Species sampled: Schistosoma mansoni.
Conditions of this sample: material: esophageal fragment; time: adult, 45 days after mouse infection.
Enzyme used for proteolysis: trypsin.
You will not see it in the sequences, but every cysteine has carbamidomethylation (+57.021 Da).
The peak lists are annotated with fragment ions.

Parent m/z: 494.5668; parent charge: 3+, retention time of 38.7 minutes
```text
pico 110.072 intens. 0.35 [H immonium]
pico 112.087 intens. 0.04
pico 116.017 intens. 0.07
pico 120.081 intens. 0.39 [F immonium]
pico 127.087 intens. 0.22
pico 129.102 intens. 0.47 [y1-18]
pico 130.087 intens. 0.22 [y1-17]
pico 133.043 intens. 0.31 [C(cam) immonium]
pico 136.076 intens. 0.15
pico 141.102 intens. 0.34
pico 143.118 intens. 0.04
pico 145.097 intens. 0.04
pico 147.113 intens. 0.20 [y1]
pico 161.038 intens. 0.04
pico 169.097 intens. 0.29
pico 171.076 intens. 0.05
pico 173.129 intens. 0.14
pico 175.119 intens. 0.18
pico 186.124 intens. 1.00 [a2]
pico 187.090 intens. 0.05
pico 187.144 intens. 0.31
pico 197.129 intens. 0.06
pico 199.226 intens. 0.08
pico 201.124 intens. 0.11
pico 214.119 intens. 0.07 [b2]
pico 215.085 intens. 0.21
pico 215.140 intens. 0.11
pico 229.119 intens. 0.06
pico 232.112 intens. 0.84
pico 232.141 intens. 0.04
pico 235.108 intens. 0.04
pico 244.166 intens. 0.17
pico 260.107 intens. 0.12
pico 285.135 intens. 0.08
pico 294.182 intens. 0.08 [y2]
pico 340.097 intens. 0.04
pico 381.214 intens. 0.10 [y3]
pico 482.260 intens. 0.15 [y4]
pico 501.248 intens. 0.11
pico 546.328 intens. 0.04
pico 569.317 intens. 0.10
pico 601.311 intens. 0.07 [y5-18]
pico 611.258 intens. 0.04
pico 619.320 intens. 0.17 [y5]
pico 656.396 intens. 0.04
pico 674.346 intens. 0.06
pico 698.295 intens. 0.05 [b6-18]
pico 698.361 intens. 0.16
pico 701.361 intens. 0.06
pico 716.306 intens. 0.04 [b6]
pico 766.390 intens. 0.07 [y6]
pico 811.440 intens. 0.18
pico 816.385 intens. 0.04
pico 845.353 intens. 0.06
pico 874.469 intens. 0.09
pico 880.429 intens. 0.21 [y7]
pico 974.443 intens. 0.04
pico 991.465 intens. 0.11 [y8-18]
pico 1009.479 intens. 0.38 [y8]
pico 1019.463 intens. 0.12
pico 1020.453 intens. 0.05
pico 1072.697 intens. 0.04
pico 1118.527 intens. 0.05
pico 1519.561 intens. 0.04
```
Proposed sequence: NVCVENFHTSFK (very strong)
Error: +1.1 ppm
Matched intensity: 46%
Protein match: Putative alpha-actinin (G4VBW4)
Protein positions: 162-173
Species: Schistosoma mansoni